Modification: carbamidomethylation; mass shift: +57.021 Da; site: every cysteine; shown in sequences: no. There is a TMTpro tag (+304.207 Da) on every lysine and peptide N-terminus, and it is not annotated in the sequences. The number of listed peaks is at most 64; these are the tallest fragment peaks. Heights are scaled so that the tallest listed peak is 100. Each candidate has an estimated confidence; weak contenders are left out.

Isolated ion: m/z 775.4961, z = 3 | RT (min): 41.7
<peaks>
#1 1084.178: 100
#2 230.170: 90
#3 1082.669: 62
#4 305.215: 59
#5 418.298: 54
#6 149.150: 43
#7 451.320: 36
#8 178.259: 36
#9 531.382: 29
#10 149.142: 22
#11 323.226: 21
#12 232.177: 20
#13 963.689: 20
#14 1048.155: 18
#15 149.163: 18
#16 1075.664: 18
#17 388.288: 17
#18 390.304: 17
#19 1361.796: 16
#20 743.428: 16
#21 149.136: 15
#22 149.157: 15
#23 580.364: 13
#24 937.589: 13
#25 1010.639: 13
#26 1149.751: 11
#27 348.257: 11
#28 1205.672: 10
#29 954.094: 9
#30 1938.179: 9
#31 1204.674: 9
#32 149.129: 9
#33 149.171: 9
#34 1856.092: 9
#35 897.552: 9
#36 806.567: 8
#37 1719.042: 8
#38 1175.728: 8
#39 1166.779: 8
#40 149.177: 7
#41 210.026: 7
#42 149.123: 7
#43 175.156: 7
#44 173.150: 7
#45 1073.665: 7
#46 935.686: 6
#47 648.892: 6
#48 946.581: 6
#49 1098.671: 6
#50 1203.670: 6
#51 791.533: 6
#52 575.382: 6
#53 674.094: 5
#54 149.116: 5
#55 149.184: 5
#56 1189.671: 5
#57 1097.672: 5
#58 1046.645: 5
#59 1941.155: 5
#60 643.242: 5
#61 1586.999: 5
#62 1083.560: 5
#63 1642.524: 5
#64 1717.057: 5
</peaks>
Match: LIKGEKYEK
Confidence in the match: 99%
PTMs: only the fixed ones
Chemical formula: C83[13C]28H186N16[15N]8O27
Bonds covered: 7 of 8
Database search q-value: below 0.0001
Taxon: Mus musculus
Order not shown by the fragments: G4-E5
Fragment matches: cleaved tag = 305.215; a1 = 390.304; b1 = 418.298; y1 = 451.320; b2 = 531.382; b5++ = 575.382; y2 = 580.364; y3 = 743.428; b6++ = 791.533; y7++ = 897.552; a3 = 935.686; b8++ = 937.589; y8++ = 954.094; b3 = 963.689; b5 = 1149.751; y4 = 1175.728; y6 = 1361.796

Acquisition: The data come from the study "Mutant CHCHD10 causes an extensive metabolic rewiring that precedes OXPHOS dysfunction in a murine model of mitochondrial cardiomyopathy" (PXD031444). Sample from Mus musculus. The sample: material: heart. Peptides were produced with trypsin as the protease. Setup: Orbitrap Fusion Lumos, HCD.